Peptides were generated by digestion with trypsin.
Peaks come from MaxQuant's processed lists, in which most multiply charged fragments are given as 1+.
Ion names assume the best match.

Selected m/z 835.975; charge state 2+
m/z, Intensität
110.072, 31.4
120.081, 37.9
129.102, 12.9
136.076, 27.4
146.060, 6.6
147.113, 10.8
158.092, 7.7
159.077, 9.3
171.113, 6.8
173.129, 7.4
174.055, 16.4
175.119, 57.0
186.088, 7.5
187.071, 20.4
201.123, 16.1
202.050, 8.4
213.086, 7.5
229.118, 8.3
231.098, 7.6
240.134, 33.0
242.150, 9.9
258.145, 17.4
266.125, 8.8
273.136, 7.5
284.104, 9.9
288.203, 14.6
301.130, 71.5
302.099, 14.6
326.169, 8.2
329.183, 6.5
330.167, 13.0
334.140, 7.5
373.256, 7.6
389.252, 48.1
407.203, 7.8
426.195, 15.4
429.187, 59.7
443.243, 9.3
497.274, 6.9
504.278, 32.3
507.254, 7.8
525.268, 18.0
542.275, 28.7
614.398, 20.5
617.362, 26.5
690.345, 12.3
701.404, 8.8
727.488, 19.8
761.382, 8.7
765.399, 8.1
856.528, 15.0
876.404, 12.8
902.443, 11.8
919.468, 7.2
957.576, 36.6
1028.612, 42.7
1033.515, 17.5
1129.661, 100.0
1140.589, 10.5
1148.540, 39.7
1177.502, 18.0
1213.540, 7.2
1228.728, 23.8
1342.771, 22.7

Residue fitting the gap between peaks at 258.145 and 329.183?
gap=71.038; residue=alanine (A); residue mass=71.037

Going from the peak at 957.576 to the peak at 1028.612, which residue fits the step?
Observed 71.036, residue mass 71.037, matched to alanine (A).

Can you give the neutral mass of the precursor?
Neutral mass = 2 × (m/z − 1.00728) = 1669.935 Da.

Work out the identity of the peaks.
y11 1129.661, y1 175.119, y10 1028.612, y9 957.576, b3-H2O 240.134, y12 1228.728, y13 1342.771, y6 614.398, y7 727.488, b6-NH3 525.268, b3 258.145, b5-NH3 426.195, y8 856.528, internal-LGA 242.150, y1-NH3 158.092, y3 373.256, b4 329.183

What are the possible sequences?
{"GSLANVTATELGAIVVR": "99%"}

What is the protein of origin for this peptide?
acetyl-CoA C-acetyltransferase (LOC118276179, A0A9R0EDE6, Spodoptera frugiperda), residues 66 to 82; number of other genes with the same peptide: 1.

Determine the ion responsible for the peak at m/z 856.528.
That peak, m/z 856.528, is y8: the last 8 residues (ELGAIVVR), charge 1+.

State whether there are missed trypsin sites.
No site was missed.